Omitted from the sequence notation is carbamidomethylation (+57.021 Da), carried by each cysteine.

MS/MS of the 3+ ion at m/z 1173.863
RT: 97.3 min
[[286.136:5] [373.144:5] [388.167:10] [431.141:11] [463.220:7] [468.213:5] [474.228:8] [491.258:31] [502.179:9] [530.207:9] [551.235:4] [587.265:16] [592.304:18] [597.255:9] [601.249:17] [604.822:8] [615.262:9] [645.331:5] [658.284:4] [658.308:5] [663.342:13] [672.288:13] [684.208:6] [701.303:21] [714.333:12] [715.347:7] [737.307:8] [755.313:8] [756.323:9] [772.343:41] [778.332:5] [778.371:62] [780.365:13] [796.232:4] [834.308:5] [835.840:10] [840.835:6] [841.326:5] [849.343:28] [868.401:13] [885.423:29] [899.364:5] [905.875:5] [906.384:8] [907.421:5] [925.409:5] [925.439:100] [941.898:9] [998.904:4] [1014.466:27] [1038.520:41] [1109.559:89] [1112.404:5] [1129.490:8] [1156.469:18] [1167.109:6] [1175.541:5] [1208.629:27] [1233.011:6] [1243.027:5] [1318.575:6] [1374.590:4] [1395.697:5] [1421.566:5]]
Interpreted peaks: y4 = 491.258 | y5 = 592.304 | y6 = 663.342 | y7 = 778.371 | y8 = 925.439 | y8²⁺ = 463.220 | y9 = 1038.520 | y10 = 1109.559 | y11 = 1208.629 | y11²⁺ = 604.822 | b3 = 388.167 | b5 = 587.265 | b6 = 701.303 | b7 = 772.343 | b8 = 885.423 | b9 = 1014.466 | b10 = 1129.490 | y4-NH3 = 474.228 | y6-H2O = 645.331 | y8-H2O = 907.421 | b7-NH3 = 755.313 | b8-NH3 = 868.401 | internal DEGE = 431.141
Leading candidate: NLCAQNALEDMCNYLADEGEVAIFDATNTTR
Estimated probability: 99%
Formula: C145H227N41O55S3
Explained intensity: 66%
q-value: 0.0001
Neutral mass: 3518.567 Da
Residues whose order the peaks leave open: N1-C3, A4-Q5, M11-E20, N28-R31

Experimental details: The biological material was derived from Adineta vaga. Protease for the digest: trypsin. The spectra were recorded on timsTOF Pro.